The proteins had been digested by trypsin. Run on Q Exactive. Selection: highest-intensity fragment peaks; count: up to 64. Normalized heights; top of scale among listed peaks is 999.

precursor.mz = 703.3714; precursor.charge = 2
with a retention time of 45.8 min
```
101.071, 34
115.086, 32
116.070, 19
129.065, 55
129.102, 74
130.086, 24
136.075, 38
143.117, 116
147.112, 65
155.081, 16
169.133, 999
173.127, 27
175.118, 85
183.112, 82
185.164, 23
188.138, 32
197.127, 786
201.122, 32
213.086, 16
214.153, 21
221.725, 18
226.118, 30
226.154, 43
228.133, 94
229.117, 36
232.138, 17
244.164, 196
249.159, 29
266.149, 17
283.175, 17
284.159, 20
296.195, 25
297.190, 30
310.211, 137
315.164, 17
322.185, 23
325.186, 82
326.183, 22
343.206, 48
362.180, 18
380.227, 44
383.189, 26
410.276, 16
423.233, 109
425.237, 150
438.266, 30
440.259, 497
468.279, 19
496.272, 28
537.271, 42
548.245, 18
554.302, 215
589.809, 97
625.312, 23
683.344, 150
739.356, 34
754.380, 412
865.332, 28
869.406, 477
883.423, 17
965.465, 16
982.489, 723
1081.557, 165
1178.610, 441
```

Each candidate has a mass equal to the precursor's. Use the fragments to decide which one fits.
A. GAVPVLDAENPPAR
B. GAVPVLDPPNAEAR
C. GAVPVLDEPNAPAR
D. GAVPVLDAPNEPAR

A. Matches (b and y ions) = 14 for A, 10 for B, 11 for C and 12 for D.

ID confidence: 99%
Marked peaks: 101.07 a2 | 129.07 b2 | 169.13 internal VP-28 | 175.12 y1 | 197.13 internal VP | 201.12 internal LD-28 | 228.13 b3 | 229.12 internal LD | 266.15 internal PPA | 296.20 internal VPV | 297.19 a4 | 310.21 internal PVL | 325.19 b4 | 326.18 y3-17 | 343.21 y3 | 423.23 y4-17 | 425.24 internal PVLD | 440.26 y4 | 496.27 internal PVLDA | 537.27 y5-17 | 554.30 y5 | 589.81 y11(2+) | 625.31 internal PVLDAE | 683.34 y6 | 754.38 y7 | 869.41 y8 | 965.47 y9-17 | 982.49 y9 | 1081.56 y10 | 1178.61 y11